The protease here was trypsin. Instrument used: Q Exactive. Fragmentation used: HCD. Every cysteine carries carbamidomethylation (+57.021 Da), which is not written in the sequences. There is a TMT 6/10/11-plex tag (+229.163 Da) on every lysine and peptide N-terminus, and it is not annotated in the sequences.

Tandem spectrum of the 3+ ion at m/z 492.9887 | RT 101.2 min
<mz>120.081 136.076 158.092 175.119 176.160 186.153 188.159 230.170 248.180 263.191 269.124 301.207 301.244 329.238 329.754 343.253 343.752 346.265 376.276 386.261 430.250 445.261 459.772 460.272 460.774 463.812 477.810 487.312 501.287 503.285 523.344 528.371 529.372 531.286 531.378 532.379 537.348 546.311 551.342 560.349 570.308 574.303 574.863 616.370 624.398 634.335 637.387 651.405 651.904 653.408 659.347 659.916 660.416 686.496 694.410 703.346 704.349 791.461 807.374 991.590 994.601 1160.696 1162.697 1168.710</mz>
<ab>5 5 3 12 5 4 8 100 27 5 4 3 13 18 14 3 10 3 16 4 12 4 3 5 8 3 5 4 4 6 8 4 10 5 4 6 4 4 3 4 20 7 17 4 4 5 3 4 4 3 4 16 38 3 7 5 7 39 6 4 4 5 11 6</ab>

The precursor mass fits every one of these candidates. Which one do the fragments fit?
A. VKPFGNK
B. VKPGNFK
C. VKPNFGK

Answer: B, VKPGNFK. Match counts for b and y ions: 8 for A, 11 for B and 8 for C.

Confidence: 99%
Peak annotations: intact tag 230.170, y5+ 791.461, b1+ 329.238, y6++ 574.863, y1+ 376.276, a1+ 301.244, b2++ 343.752, y2+ 523.344, y4+ 694.410, b5++ 477.810, immonium F 120.081, parent-NH3+++ 487.312, internal PGN 269.124, b2+ 686.496, b6++ 551.342, y3+ 637.387